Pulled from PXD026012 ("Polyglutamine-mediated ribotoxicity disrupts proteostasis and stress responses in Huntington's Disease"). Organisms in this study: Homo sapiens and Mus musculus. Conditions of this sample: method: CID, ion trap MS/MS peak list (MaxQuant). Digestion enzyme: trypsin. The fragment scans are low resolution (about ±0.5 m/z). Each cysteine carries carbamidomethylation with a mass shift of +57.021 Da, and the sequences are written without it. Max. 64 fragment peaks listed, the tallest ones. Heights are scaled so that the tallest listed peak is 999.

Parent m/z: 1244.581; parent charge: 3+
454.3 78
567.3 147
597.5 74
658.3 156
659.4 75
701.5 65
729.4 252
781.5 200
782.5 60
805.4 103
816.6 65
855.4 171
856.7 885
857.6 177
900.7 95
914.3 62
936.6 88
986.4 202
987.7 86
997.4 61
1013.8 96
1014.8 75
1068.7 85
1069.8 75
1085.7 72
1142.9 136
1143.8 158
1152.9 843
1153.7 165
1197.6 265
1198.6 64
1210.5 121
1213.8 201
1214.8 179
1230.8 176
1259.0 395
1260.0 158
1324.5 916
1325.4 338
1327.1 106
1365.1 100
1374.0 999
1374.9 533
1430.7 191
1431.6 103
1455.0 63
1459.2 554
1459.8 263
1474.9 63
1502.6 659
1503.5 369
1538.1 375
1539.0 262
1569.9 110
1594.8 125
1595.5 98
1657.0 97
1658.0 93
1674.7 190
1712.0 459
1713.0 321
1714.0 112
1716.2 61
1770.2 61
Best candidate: [Carbamyl]-VLECLASGIVMPDGSGIYDPCEKEATDAIGHLDR, probability 80%
Peaks accounted for: y25^2 (1374.0), y24^2 (1324.5), y15^2 (856.7), y21^2 (1152.9), y28^2 (1502.6), y15 (1712.0), y23^2 (1259.0), y29^2 (1538.1), y15 isotope (1713.0), y11 (1197.6), b6 (729.4), b9 or y17-H2O^2 (986.4), y7 (781.5), y26^2 (1430.7), y31^2 (1674.7), b8-H2O (855.4), y21-H2O^2 (1143.8), b5 (658.3), y22^2 (1210.5), y10 (1068.7), b5 isotope (659.4), y5 (597.5), b10 (1085.7), b7 (816.6), y13 (1455.0), y16^2 (914.3), y9 (997.4), y7 isotope (782.5)